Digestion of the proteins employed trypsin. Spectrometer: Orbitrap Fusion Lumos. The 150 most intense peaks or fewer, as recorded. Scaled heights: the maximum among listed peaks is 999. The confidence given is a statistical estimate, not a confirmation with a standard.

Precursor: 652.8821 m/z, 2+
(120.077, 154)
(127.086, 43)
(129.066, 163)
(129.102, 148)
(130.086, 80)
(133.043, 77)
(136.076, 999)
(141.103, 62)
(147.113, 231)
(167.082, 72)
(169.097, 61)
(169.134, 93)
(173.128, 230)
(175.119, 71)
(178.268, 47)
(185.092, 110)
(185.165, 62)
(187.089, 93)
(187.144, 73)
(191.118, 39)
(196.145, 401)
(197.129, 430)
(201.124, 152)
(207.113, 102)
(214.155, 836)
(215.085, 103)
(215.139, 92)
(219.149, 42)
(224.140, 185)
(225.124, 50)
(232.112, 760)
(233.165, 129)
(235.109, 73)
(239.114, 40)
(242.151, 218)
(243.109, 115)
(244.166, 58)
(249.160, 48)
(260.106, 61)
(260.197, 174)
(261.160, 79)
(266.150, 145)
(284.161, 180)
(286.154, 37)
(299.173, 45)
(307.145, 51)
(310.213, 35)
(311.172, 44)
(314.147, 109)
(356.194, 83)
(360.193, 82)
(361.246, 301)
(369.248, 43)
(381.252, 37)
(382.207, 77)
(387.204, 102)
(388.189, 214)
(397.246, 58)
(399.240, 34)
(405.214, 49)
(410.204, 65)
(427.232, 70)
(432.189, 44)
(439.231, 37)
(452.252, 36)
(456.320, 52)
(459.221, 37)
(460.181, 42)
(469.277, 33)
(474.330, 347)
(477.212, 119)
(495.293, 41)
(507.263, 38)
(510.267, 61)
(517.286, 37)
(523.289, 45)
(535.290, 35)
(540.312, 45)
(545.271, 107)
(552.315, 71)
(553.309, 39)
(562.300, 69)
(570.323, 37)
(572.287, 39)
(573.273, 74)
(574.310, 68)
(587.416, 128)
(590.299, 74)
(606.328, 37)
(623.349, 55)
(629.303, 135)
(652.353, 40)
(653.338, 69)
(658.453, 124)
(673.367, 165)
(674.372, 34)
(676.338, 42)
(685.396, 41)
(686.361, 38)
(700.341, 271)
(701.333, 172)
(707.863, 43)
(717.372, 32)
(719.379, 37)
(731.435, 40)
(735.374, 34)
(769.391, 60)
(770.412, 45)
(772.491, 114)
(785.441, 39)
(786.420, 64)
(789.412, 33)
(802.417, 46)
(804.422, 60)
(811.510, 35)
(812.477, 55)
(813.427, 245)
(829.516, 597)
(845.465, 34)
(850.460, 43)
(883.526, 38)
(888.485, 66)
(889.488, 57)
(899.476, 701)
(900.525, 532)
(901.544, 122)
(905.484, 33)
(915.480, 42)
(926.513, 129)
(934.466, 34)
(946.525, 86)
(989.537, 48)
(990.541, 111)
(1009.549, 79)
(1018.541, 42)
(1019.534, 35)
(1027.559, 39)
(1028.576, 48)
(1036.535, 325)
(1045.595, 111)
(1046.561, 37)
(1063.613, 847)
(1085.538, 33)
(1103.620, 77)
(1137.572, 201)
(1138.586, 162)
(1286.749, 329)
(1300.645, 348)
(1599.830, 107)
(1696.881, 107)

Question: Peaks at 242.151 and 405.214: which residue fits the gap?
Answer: Taking the difference yields 163.063, in agreement with tyrosine (Y), residue mass 163.063.

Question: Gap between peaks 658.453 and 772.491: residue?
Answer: The difference is 114.038, which corresponds to asparagine (N), residue mass 114.043.

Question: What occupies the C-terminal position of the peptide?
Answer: Lysine, K.

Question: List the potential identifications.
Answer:
#1 QIYAGNAILTLK (99%)

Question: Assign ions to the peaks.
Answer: [(147.113, "y1"), (260.197, "y2"), (361.246, "y3"), (474.330, "y4"), (587.416, "y5"), (658.453, "y6"), (772.491, "y7"), (829.516, "y8"), (1063.613, "y10"), (242.151, "b2"), (405.214, "b3"), (129.102, "y1-H2O"), (130.086, "y1-NH3"), (456.320, "y4-H2O"), (811.510, "y8-H2O"), (883.526, "y9-NH3"), (224.140, "b2-H2O"), (225.124, "b2-NH3"), (387.204, "b3-H2O"), (388.189, "b3-NH3"), (459.221, "b4-NH3"), (629.303, "b6-H2O"), (700.341, "b7-H2O"), (701.333, "b7-NH3"), (813.427, "b8-H2O"), (926.513, "b9-H2O"), (1027.559, "b10-H2O"), (214.155, "a2"), (129.066, "internal AG"), (187.144, "internal LT-CO"), (197.129, "internal LT-H2O"), (207.113, "internal YA-CO"), (215.139, "internal LT"), (235.109, "internal YA"), (243.109, "internal AGN"), (299.173, "internal NAI"), (314.147, "internal AGNA"), (356.194, "internal GNAI"), (136.076, "Imm-Y")]

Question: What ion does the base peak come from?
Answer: m/z 136.076 is assigned as Imm-Y, that is, the immonium ion of tyrosine.

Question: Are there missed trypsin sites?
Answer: No.

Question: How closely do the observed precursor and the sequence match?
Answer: The calculated m/z is 652.8823, so the error is -0.3 ppm.